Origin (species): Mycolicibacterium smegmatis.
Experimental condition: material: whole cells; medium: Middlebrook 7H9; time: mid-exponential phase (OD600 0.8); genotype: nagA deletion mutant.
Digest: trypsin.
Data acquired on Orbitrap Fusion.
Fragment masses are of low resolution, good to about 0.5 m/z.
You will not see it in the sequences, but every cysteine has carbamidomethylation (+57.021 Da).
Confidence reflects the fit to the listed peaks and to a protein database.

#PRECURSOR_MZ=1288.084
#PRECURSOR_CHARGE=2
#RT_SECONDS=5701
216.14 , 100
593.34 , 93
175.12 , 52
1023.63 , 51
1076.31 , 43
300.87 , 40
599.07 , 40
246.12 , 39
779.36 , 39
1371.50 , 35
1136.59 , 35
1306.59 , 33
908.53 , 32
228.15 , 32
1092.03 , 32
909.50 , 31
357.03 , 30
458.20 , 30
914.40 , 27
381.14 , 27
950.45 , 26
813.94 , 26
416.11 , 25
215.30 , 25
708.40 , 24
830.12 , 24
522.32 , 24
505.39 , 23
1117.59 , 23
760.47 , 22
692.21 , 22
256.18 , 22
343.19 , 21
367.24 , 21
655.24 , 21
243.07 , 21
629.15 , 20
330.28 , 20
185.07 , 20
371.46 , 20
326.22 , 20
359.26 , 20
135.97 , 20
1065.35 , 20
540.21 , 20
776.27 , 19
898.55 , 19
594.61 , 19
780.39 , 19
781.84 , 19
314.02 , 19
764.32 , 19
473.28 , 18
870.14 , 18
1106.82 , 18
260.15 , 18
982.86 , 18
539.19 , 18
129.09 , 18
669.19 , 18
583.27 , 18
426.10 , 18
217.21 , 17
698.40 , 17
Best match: TNIENGDANYLSM(ox)LDEADAYIAR (prob. 0.99)
PTMs: oxidation on M13; Formula: C108H167N29O42S; Monoisotopic mass: 2574.1544 Da; Protein match: Flavin-containing monooxygenase FMO (MSMEI_1641, I7FGZ2); Protein's organism: Mycolicibacterium smegmatis; Observed mass: 2574.153 Da; Residues the ladder does not order: T1-N2, I3-E4, N5-G6, D7-M13
Peak identities: 135.97 = immonium Y; 175.12 = y1; 216.14 = b2; 228.15 = y2-H2O; 246.12 = y2; 359.26 = y3; 458.20 = b4; 522.32 = y4; 593.34 = y5; 629.15 = b6; 708.40 = y6; 779.36 = y7; 780.39 = y7 isotope; 908.53 = y8; 1023.63 = y9; 1136.59 = y10